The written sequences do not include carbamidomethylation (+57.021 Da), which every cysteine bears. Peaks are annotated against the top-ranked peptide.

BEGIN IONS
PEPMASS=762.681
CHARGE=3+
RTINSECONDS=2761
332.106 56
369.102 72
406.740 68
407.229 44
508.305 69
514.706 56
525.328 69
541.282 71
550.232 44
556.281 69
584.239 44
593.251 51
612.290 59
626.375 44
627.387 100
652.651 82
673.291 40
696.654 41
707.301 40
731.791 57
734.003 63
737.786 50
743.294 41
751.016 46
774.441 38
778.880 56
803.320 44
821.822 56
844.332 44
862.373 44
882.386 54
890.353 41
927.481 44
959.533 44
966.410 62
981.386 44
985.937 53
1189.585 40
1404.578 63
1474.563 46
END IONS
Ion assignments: 525.328 [y4]; 626.375 [y5 +T]; 927.481 [y7 +DW]; 332.106 [b3 +SDE]; 803.320 [b7]; 890.353 [b8 +S]; 593.251 [b11^2 +HAS]; 1474.563 [b14 +SSD]; 737.786 [b14^2]; 508.305 [y4-NH3]; 584.239 [b11-H2O^2]; 821.822 [b15-H2O^2]
Best hit: SDEEDRASHASSSDWTPRPR
Assignment confidence: 0.75
Neutral mass: 2285.021 Da

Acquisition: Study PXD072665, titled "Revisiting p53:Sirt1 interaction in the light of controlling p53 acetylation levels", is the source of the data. Species: Homo sapiens. Recorded for this sample: material: recombinant Sirt1; treatment: DSBU cross-linking; extract: AspN and trypsin digest. Digestion was done with trypsin.